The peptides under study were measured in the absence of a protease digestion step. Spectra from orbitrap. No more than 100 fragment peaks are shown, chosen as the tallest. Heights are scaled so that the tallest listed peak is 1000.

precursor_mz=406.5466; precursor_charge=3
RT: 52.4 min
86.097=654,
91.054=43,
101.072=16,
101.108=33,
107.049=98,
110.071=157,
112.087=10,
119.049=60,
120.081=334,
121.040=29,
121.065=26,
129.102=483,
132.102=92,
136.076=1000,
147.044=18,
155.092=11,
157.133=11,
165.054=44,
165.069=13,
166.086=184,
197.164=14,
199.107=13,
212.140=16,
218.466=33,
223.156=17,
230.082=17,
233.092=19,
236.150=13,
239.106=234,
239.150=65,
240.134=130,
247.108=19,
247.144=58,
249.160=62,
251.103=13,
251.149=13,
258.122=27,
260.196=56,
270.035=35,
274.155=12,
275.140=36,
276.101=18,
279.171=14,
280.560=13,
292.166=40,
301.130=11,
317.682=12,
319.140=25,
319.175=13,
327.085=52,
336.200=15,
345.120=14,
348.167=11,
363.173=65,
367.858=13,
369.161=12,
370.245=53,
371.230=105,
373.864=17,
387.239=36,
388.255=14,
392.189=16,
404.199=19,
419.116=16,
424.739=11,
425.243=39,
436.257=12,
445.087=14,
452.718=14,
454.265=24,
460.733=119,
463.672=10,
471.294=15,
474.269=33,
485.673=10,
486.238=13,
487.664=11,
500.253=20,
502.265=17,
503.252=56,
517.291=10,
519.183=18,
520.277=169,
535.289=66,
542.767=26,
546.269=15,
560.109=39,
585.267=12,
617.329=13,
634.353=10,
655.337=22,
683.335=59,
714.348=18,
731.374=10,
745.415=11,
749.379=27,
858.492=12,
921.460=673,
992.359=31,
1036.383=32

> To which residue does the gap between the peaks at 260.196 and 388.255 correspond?
The two peaks differ by 128.059; this matches glutamine (Q), residue mass 128.059.

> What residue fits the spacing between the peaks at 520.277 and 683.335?
The two peaks differ by 163.058; this matches tyrosine (Y), residue mass 163.063.

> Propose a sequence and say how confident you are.
  KYLDYM[+15.9949]QKI - 99%

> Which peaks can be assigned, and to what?
- L/I immonium, 86.10
- Q immonium, 101.07
- a1, 101.11
- y1, 132.10
- Y immonium, 136.08
- y2, 260.20
- b2-H2O, 274.16
- b2-NH3, 275.14
- b2, 292.17
- y3-H2O, 370.25
- y3-NH3, 371.23
- b3-H2O, 387.24
- y3, 388.26
- y4-CH4SO, 471.29
- b4-H2O, 502.27
- b4-NH3, 503.25
- b4, 520.28
- y4, 535.29
- y5-CH4SO, 634.35
- b5, 683.34
- y6-CH4SO, 749.38

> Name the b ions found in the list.
b2, b4 and b5.

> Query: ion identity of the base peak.
At m/z 136.076: Y immonium, corresponding to the immonium ion of tyrosine.

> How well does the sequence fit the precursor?
Taking 406.5460 as the calculated m/z, the error equals +1.5 ppm.